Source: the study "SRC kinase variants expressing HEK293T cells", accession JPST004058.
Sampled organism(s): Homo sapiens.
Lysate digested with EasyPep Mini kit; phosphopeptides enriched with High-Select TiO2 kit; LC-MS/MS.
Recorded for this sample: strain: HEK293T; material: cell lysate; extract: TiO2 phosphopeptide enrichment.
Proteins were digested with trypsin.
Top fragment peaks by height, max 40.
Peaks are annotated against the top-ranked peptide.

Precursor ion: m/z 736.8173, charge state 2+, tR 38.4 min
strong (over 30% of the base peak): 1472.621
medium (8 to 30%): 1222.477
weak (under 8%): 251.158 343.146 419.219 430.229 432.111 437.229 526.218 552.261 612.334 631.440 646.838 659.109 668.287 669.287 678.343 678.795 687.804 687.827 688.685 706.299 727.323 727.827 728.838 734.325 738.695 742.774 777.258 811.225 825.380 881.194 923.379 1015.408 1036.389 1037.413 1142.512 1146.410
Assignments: y4 at 430.229, y6 +TF at 678.343, y8 +DY(ph) at 1036.389, y9 +W at 1222.477, y10(2+) +L at 668.287, b3 +HLW at 437.229, b4 +D at 552.261, b3-H2O at 419.219, precursor-H3PO4(2+) at 687.827, precursor at 1472.621
Peptide: HLWDY(ph)TFGPEK - 99%
PTMs: phosphorylation on Y5
Theoretical neutral mass: 1471.6173 Da
Mass error: +1.8 ppm
Share of listed intensity explained: 73%
Protein: Actin-related protein 2 (ACTR2, P61160)
Residues: 87-97
Order taken from the database: T6-F7, G8-K11